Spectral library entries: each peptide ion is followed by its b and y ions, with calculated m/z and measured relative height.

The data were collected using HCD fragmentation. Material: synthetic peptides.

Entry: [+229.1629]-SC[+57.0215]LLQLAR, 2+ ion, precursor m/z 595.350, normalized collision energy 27
175.119=100 y1 / 246.156=8 y2 / 317.202=16 b1 / 359.240=7 y3 / 477.233=15 b2 /
590.317=41 b3 / 600.383=13 y5 / 703.401=36 b4 / 713.467=8 y6 / 831.460=55 b5 /
873.497=15 y7 / 944.544=31 b6 / 1015.581=46 b7

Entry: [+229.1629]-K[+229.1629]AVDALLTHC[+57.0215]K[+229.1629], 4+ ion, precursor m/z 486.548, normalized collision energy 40
268.657=1 y2 2+ / 294.218=4 b1 2+ / 329.736=5 b2 2+ / 337.186=32 y3 2+ / 376.276=32 y1 /
379.270=6 b3 2+ / 387.710=7 y4 2+ / 436.784=100 b4 2+ / 444.252=1 y5 2+ / 469.962=1 b9 3+ /
472.302=97 b5 2+ / 528.845=83 b6 2+ / 536.306=70 y2 / 585.387=24 b7 2+ / 635.910=6 b8 2+ /
673.365=12 y3 / 774.413=6 y4 / 872.561=2 b4 / 887.497=1 y5 / 943.598=3 b5 /
1056.682=2 b6

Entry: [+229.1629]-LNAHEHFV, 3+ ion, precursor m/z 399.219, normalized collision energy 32
118.086=13 y1 / 265.155=26 y2 / 333.200=34 b4 2+ / 334.661=5 y5 2+ / 343.254=28 b1 /
397.722=61 b5 2+ / 402.214=7 y3 / 457.297=53 b2 / 466.251=99 b6 2+ / 528.334=64 b3 /
531.256=4 y4 / 539.785=5 b7 2+ / 665.393=47 b4 / 668.315=4 y5 / 794.436=100 b5

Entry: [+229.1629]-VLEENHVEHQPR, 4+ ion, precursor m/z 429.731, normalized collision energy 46
136.589=3 y2 2+ / 175.119=60 y1 / 269.148=3 y4 2+ / 272.172=60 y2 / 329.239=100 b1 /
383.204=23 y6 2+ / 400.230=15 y3 / 442.323=43 b2 / 451.733=1 y7 2+ / 476.258=3 b6 2+ /
537.289=18 y4 / 571.365=26 b3 / 666.332=13 y5 / 700.408=17 b4 / 765.400=8 y6 /
814.451=22 b5

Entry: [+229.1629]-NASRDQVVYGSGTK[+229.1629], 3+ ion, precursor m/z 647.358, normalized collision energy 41
329.695=12 b4 2+ / 344.213=20 b1 / 376.276=70 y1 / 387.209=70 b5 2+ / 415.250=10 b2 /
451.238=59 b6 2+ / 477.323=20 y2 / 500.772=42 b7 2+ / 502.282=26 b3 / 534.345=34 y3 /
550.307=37 b8 2+ / 621.377=43 y4 / 631.838=16 b9 2+ / 660.349=16 b10 2+ / 678.398=100 y5 /
763.412=13 y12 2+ / 773.410=29 b5 / 841.462=84 y6 / 940.530=32 y7 / 1099.606=21 b8

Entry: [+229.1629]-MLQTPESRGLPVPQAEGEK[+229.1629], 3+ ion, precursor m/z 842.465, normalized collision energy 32
361.211=63 b1 / 376.276=47 y1 / 445.743=1 y6 2+ / 474.295=39 b2 / 494.269=65 y7 2+ /
505.318=7 y2 / 562.340=52 y3 / 586.818=21 b8 2+ / 592.330=8 y9 2+ / 602.353=43 b3 /
615.329=9 b9 2+ / 671.871=24 b10 2+ / 691.382=23 y4 / 703.401=47 b4 / 720.398=17 b11 2+ /
755.433=4 y12 2+ / 762.419=36 y5 / 769.932=69 b12 2+ / 798.949=99 y13 2+ / 818.458=5 b13 2+ /
863.470=3 y14 2+ / 882.487=19 b14 2+ / 890.478=8 y6 / 911.997=64 y15 2+ / 918.006=12 b15 2+ /
929.496=35 b6 / 962.521=36 y16 2+ / 982.527=27 b16 2+ / 987.531=100 y7 / 1011.038=4 b17 2+ /
1016.528=4 b7 / 1026.550=39 y17 2+ / 1075.559=17 b18 2+ / 1083.092=55 y18 2+ / 1086.599=4 y8 /
1172.630=3 b8 / 1183.652=27 y9 / 1296.736=3 y10 / 1342.735=8 b10 / 1353.758=8 y11 /
1439.788=3 b11 / 1538.856=15 b12

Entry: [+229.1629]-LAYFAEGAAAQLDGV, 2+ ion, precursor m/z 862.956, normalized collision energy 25
118.086=3 y1 / 175.108=11 y2 / 290.135=14 y3 / 343.254=30 b1 / 403.219=46 y4 /
414.291=11 b2 / 531.277=38 y5 / 577.355=22 b3 / 602.314=14 y6 / 673.352=11 y7 /
724.423=32 b4 / 795.460=46 b5 / 801.410=5 y9 / 924.503=59 b6 / 981.524=38 b7 /
1052.561=100 b8 / 1123.599=97 b9 / 1194.636=95 b10 / 1322.694=59 b11 / 1435.778=5 b12

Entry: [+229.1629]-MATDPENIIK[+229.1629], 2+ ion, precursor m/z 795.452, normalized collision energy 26
361.211=10 b1 / 376.276=19 y1 / 432.248=9 b2 / 489.360=9 y2 / 533.295=5 b3 /
602.444=3 y3 / 648.322=100 b4 / 716.487=5 y4 / 845.529=1 y5 / 874.418=5 b6 /
942.582=89 y6 / 988.461=5 b7 / 1057.609=5 y7 / 1101.545=8 b8 / 1158.657=6 y8 /
1214.629=8 b9 / 1229.694=8 y9

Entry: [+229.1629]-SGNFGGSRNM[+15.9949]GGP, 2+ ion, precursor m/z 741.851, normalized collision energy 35
116.071=100 y1 / 173.092=75 y2 / 230.114=38 y3 / 317.202=88 b1 / 374.224=38 b2 /
488.267=88 b3 / 496.759=75 b8 2+ / 553.781=50 b9 2+ / 627.298=25 b10 2+ / 635.335=75 b4 /
655.809=12 b11 2+ / 684.320=50 b12 2+ / 692.357=75 b5 / 749.378=50 b6 / 836.410=38 b7 /
848.368=25 y9 / 992.511=25 b8 / 1166.501=12 y12

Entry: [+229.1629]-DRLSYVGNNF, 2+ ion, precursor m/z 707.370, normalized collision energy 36
166.086=16 y1 / 280.129=16 y2 / 345.197=22 b1 / 432.742=29 b5 2+ / 482.277=25 b6 2+ /
501.298=16 b2 / 510.787=32 b7 2+ / 550.262=2 y5 / 567.809=100 b8 2+ / 614.382=4 b3 /
624.830=51 b9 2+ / 701.414=10 b4 / 864.478=36 b5 / 963.546=18 b6 / 1020.568=26 b7 /
1069.542=12 y9 / 1134.610=33 b8 / 1248.653=5 b9

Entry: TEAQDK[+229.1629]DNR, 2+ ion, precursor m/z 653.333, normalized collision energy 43
175.119=29 y1 / 231.098=29 b2 / 289.162=100 y2 / 302.135=5 b3 / 381.227=16 y4 2+ /
404.189=4 y3 / 538.288=2 y7 2+ / 602.810=3 y8 2+ / 761.447=4 y4 / 902.478=4 b6 /
1017.505=9 b7 / 1075.569=4 y7

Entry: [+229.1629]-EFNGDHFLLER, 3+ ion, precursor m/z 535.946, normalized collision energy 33
175.119=31 y1 / 304.162=7 y2 / 359.213=12 b1 / 407.732=41 y6 2+ / 417.246=27 y3 /
465.219=79 b6 2+ / 493.756=3 y8 2+ / 506.281=12 b2 / 530.330=52 y4 / 538.754=27 b7 2+ /
550.778=2 y9 2+ / 595.296=16 b8 2+ / 620.324=9 b3 / 624.312=4 y10 2+ / 651.838=5 b9 2+ /
677.398=88 y5 / 716.359=5 b10 2+ / 792.373=100 b5 / 814.457=16 y6 / 929.431=6 b6 /
986.505=2 y8